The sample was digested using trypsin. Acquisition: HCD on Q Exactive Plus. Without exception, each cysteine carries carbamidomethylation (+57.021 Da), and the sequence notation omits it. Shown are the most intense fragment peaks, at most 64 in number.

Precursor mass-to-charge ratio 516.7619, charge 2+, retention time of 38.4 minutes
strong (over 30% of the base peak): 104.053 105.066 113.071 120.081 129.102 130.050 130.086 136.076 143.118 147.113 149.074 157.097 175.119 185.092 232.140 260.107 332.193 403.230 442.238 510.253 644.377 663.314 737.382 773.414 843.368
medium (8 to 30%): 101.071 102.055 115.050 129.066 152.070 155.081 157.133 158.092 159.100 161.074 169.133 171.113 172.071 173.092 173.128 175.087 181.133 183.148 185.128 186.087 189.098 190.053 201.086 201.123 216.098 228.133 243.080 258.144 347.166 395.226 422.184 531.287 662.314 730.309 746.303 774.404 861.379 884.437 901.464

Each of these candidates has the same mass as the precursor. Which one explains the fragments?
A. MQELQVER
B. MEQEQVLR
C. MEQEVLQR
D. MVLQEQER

A, that is, MQELQVER.

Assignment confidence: 99%
Fragment matches: 101.071: Q immonium | 102.055: E immonium | 104.053: M immonium | 158.092: y1-NH3 | 175.119: y1 | 243.080: b2-NH3 | 260.107: b2 | 403.230: y3 | 442.238: y7-H2O++ | 531.287: y4 | 644.377: y5 | 773.414: y6 | 884.437: y7-NH3 | 901.464: y7